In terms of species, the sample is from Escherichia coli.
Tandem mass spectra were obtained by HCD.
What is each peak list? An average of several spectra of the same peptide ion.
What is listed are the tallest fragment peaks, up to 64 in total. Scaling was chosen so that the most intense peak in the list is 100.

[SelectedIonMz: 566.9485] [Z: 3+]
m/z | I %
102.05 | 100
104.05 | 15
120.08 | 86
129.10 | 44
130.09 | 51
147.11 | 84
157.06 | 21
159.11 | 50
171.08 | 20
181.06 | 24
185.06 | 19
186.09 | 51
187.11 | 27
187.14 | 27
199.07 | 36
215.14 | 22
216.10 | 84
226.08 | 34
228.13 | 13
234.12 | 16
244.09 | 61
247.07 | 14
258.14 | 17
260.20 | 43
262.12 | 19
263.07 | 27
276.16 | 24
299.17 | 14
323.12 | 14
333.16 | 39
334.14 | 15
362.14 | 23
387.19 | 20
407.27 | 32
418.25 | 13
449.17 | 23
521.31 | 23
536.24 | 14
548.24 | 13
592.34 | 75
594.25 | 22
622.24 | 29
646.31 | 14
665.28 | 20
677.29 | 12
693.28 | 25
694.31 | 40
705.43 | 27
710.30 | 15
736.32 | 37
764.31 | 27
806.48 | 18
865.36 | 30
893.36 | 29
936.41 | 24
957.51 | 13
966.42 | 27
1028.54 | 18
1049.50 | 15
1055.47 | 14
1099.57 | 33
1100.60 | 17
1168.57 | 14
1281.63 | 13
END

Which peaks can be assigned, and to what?
102.05	imm. E
120.08	imm. F
147.11	y1
216.10	a2
592.34	y5
244.09	b2
130.09	y1-NH3
129.10	y1-H2O
260.20	y2
333.16	internal ANF
226.08	b2-H2O
1099.57	y10
407.27	y3
865.36	a8
893.36	b8
705.43	y6
521.31	y4
1028.54	y9
806.48	y7
1100.60	y10 iso1
299.17	internal LAN

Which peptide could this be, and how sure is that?
NELNEAAETLANFLK and a sodium ion in place of a proton (+21.982 Da), position not fixed by the fragments
Confidence in the match: 99%
Close rivals: none in contention

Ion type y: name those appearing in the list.
y1, y2, y3, y4, y5, y6, y7, y9 and y10.

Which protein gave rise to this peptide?
Phosphoheptose isomerase (gmhA, P63224), residues 8 to 22.

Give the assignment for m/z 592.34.
The identity of the m/z 592.34 peak is y5: the last 5 residues (ANFLK), charge 1+.